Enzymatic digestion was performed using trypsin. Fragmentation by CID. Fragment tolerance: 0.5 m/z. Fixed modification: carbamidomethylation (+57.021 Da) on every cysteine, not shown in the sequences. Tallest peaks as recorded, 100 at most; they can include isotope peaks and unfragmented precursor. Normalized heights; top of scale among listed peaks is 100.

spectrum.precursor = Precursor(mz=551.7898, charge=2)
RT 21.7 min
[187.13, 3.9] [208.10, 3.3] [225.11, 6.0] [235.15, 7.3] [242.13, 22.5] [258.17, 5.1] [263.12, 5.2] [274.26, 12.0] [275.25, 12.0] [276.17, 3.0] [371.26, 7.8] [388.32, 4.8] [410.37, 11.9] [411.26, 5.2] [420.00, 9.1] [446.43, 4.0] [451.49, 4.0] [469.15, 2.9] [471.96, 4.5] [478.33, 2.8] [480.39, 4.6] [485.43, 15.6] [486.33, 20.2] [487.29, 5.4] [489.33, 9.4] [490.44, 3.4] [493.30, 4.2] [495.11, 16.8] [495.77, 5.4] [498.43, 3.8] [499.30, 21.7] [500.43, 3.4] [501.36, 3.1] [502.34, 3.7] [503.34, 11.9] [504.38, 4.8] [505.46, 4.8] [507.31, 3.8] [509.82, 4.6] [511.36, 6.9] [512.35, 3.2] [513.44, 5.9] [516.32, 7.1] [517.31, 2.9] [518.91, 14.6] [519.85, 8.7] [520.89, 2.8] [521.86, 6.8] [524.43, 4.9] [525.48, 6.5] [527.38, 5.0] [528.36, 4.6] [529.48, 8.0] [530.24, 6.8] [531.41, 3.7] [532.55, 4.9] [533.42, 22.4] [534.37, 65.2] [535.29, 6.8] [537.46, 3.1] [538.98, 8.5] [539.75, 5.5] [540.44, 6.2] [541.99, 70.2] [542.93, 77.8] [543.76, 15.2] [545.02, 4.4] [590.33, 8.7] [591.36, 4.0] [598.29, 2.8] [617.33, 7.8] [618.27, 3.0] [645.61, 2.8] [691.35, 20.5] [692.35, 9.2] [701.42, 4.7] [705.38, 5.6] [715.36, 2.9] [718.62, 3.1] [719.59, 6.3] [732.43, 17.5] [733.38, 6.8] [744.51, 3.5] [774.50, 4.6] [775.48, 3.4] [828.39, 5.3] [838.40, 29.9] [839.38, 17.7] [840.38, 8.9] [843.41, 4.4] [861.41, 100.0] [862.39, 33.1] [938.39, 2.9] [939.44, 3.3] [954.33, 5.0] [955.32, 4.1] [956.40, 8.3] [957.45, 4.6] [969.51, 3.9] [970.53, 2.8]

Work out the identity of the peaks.
275.25: y2, 388.32: y3, 489.33: y4, 617.33: y5, 732.43: y6, 861.41: y7, 242.13: b2, 486.33: b4, 828.39: b7, 956.40: b8, 258.17: y2-NH3, 843.41: y7-H2O, 225.11: b2-NH3, 939.44: b8-NH3, 542.93: p-H2O 2+, 487.29: b4 isotope, 490.44: y4 isotope, 618.27: y5 isotope, 733.38: y6 isotope, 862.39: y7 isotope, 957.45: b8 isotope

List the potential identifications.
LQEDQTIQK
Conf.: 0.99

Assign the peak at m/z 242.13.
The ion b2 gives the peak at m/z 242.13; it corresponds to the first 2 residues (LQ), charge 1+.